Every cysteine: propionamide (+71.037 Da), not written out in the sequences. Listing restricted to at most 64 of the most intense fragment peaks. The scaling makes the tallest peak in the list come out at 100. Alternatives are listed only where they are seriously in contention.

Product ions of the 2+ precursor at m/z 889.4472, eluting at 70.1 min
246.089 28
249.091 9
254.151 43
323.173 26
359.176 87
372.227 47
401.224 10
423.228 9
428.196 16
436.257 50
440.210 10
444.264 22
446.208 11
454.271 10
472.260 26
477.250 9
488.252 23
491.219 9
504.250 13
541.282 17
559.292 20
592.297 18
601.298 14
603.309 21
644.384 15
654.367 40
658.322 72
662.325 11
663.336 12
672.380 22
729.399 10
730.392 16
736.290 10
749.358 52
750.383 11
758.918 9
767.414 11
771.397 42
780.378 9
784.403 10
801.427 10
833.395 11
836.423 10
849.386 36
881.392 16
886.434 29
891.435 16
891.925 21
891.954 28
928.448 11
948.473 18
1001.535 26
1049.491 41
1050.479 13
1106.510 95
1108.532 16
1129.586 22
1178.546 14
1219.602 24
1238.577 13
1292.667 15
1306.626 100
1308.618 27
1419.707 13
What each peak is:
m/z 1306.626: y12
m/z 1106.510: y10
m/z 359.176: b3
m/z 658.322: y6
m/z 372.227: y3
m/z 771.397: y7
m/z 1049.491: y9
m/z 654.367: b6-H2O
m/z 886.434: y8
m/z 246.089: b2
m/z 472.260: b4
m/z 1219.602: y11
m/z 488.252: int(CLIS)
m/z 672.380: b6
m/z 444.264: a4
m/z 559.292: b5
m/z 541.282: b5-H2O
m/z 644.384: a6
m/z 601.298: y5
m/z 1419.707: y13
m/z 729.399: b7
m/z 401.224: int(CLI)
Candidates:
1) ACLISLGYDIGNDPQK [confident]
Molecular formula: C77H124N20O26S
Explained intensity: 52%
Bonds covered: 11 of 15
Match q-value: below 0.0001
Protein: Isoform 3 of Alpha-actinin-1 (ACTN1, P12814-3)
Protein positions: 773-788
Precursor neutral mass: 1776.880 Da

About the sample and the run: Sample source (organism): Homo sapiens. Recorded for this sample: material: cerebral cortex; clinical group: chronic traumatic encephalopathy; extract: sarkosyl-insoluble fraction. Enzyme: trypsin. Acquisition was done on timsTOF Pro.